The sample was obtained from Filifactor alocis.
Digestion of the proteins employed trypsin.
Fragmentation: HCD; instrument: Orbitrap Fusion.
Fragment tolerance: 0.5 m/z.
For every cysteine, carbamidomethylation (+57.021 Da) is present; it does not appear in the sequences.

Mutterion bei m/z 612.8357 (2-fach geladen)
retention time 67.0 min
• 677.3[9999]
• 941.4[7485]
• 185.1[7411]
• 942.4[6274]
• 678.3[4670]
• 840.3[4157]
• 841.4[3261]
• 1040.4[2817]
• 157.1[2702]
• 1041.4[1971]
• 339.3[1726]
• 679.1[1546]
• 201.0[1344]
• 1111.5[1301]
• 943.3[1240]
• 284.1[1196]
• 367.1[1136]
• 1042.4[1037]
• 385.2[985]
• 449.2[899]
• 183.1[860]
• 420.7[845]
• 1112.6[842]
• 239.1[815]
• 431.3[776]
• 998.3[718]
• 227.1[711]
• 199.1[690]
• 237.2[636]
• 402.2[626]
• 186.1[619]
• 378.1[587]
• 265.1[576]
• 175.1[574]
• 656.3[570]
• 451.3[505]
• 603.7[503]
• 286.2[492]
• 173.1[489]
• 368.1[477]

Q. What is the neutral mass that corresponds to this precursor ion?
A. Neutral mass = 2 × (m/z − 1.00728) = 1223.657 Da.

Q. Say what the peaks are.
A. 175.1 -> y1 +R; 451.3 -> y3 +IY; 677.3 -> y5 +PE; 339.3 -> y5²⁺; 840.3 -> y6 +Y; 420.7 -> y6²⁺; 941.4 -> y7 +T; 1040.4 -> y8 +V; 1111.5 -> y9 +A; 185.1 -> b2 +LA; 284.1 -> b3 +V; 385.2 -> b4 +T; 367.1 -> b4-H2O; 157.1 -> a2; 603.7 -> precursor-H2O²⁺; 678.3 -> y5+i; 1041.4 -> y8+i; 1112.6 -> y9+i

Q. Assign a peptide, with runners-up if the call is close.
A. LAVTYPEIYR, probability 99%

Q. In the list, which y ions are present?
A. y1, y3, y5, y6, y7, y8 and y9.

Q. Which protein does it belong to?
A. Pyruvate, phosphate dikinase (ppdK, D6GPQ7), residues 668 to 677.